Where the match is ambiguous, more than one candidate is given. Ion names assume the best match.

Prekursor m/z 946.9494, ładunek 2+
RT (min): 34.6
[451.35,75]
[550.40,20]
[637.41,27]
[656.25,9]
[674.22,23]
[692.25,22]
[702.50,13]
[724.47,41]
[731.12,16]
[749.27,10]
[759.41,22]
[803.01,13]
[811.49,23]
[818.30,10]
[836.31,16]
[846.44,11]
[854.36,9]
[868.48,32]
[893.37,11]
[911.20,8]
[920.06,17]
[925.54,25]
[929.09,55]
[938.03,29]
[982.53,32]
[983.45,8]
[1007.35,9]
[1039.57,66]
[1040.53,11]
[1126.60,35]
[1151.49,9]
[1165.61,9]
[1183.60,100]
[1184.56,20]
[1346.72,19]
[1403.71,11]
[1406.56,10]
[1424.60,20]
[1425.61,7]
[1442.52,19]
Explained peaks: [(451.35, "y1"), (550.40, "y2"), (637.41, "y3"), (692.25, "b9-H2O"), (702.50, "y13(2+)"), (724.47, "y4"), (731.12, "y14(2+)"), (749.27, "b10-H2O"), (759.41, "y15(2+)"), (803.01, "y16(2+)"), (811.49, "y5"), (836.31, "b11-H2O"), (846.44, "y17(2+)"), (854.36, "b11"), (868.48, "y6"), (893.37, "b12-H2O"), (911.20, "b12"), (925.54, "y7"), (938.03, "parent-H2O(2+)"), (982.53, "y8"), (983.45, "y8+i"), (1007.35, "b14-H2O"), (1039.57, "y9"), (1040.53, "y9+i"), (1126.60, "y10"), (1151.49, "b16-H2O"), (1165.61, "y11-H2O"), (1183.60, "y11"), (1184.56, "y11+i"), (1346.72, "y12"), (1403.71, "y13"), (1424.60, "b19-H2O"), (1425.61, "b19-H2O+i"), (1442.52, "b19")]
Candidate: GGSSSGGGYGSGGGGSSSVK(+304.21) - 0.99
PTMs: a TMTpro tag on K20 | Elemental formula: C69[13C]7H122N22[15N]2O32 | Precursor mass error: +0.5 ppm | Bond coverage: 17 of 19 | Residues whose order the peaks leave open: G1-S3

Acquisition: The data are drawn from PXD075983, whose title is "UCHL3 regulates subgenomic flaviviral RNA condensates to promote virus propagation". Sample source (organism): Homo sapiens. The study asks which host proteins associate with Zika virus subgenomic flaviviral RNA (sfRNA) during infection. HEK293 cells expressing a BoxB-tagged sfRNA or a control RNA motif together with the BASU biotin ligase were infected with Zika virus or mock-infected, and biotinylated proteins were captured on streptavidin and quantified by isobaric-labelled LC-MS/MS. Sample details: strain: HEK293; material: streptavidin pulldown of cell lysate; extract: biotinylated proteins (BASU proximity labelling, streptavidin enrichment); mixed conditions: ZIKV sfRNA-BoxB or control RNA motif, Zika virus or mock infection. Proteolytic enzyme: trypsin. The fragmentation method was CID, and the measurements were made on Q Exactive HF. MS2 resolution: low (0.5 m/z tolerance).